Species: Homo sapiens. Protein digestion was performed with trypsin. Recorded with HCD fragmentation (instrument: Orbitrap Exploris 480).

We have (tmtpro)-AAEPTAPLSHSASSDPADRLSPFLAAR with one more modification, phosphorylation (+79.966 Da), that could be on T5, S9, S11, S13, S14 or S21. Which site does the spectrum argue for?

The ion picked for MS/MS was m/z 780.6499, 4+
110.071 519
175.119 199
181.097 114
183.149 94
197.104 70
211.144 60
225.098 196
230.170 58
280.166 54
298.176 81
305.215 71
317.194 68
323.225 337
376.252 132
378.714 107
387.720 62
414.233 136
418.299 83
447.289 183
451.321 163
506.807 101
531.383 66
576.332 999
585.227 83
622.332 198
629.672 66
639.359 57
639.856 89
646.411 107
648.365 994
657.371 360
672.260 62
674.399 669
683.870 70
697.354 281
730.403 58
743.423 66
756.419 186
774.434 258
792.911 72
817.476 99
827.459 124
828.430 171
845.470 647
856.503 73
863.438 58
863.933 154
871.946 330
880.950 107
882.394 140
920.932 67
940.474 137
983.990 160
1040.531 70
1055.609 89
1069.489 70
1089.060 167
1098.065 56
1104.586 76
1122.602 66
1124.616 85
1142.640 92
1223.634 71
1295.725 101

Supporting ion data: y(12)^2+ at 697.354 and b(15)^2+ at 863.933. Fit: S21, not S14. The site that agrees with y(12)^2+ at 697.354 and b(15)^2+ at 863.933 is S21 and not S13. There is a fit between b(11)^2+ at 683.870, y(12)^2+ at 697.354 and b(15)^2+ at 863.933 and S21, and none between b(11)^2+ at 683.870, y(12)^2+ at 697.354 and b(15)^2+ at 863.933 and S11. The location is S21: (tmtpro)-AAEPTAPLSHSASSDPADRLS(ph)PFLAAR.

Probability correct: 90%
What each peak is:
m/z 110.071: Imm-H
m/z 175.119: y(1)
m/z 183.149: int(PL-CO)
m/z 197.104: int(SH-CO)
m/z 211.144: int(PL)
m/z 225.098: int(SH)
m/z 280.166: int(PLS-H2O)
m/z 298.176: int(PLS)
m/z 305.215: whole tag
m/z 317.194: y(3)
m/z 376.252: b(1)
m/z 447.289: b(2)
m/z 506.807: y(9)-H3PO4^2+
m/z 576.332: b(3)
m/z 648.365: y(12)-H3PO4^2+
m/z 657.371: y(6)-NH3
m/z 674.399: y(6)
m/z 683.870: b(11)^2+
m/z 697.354: y(12)^2+
m/z 743.423: y(7)-H3PO4
m/z 756.419: b(5)-H2O
m/z 774.434: b(5)
m/z 792.911: y(15)-H3PO4^2+
m/z 817.476: a(6)
m/z 827.459: b(6)-H2O
m/z 828.430: y(16)-H3PO4^2+
m/z 845.470: b(6)
m/z 856.503: y(8)-H3PO4
m/z 863.933: b(15)^2+
m/z 871.946: y(17)-H3PO4^2+
m/z 920.932: y(17)^2+
m/z 940.474: y(18)-H3PO4^2+
m/z 983.990: y(19)-H3PO4^2+
m/z 1040.531: y(20)-H3PO4^2+
m/z 1055.609: b(8)
m/z 1089.060: y(21)-H3PO4^2+
m/z 1142.640: b(9)
m/z 1223.634: y(24)-H3PO4^2+
m/z 1295.725: y(12)-H3PO4